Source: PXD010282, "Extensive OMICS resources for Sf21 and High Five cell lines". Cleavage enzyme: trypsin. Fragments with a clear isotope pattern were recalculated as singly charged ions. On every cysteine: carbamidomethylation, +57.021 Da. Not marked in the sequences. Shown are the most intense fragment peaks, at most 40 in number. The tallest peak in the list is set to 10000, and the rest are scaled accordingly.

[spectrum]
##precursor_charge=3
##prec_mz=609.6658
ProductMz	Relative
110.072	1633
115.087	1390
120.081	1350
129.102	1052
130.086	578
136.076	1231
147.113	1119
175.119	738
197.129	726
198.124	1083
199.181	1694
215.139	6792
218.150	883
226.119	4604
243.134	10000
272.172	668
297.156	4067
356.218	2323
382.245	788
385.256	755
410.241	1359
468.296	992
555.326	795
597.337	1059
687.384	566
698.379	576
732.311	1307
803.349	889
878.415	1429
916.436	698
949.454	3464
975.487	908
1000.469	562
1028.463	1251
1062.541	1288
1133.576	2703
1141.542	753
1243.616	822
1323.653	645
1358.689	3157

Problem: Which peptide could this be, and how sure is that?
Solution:
  LEIIPQAIACYSHIAK - very strong

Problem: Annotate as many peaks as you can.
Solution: 147.113 (y1+ +K), 218.150 (y2+ +A), 468.296 (y4+ +HI), 555.326 (y5+ +S), 878.415 (y7+ +CY), 949.454 (y8+ +A), 1062.541 (y9+ +I), 1133.576 (y10+ +A), 1358.689 (y12+ +PQ), 243.134 (b2+ +LE), 356.218 (b3+ +I), 129.102 (y1-H2O+), 130.086 (y1-NH3+), 1243.616 (y11-H2O+), 215.139 (a2+), 198.124 (internal PQ-CO), 226.119 (internal PQ), 297.156 (internal PQA), 410.241 (internal IPQA), 110.072 (imm(H)), 136.076 (imm(Y))